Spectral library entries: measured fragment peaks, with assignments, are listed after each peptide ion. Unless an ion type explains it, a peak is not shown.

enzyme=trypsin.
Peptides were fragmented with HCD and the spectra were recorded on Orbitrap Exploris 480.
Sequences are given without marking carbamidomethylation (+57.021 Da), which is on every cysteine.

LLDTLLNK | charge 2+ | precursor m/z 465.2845
261.155: I = 22 (y2)
312.154: I = 13 (internal LDT-H2O)
330.166: I = 9 (internal LDT)
374.238: I = 10 (y3)
443.254: I = 9 (b4)
571.356: I = 100 (y5-NH3)
588.375: I = 12 (y5)
703.398: I = 70 (y6)
816.481: I = 26 (y7)
Chance of being right: 90%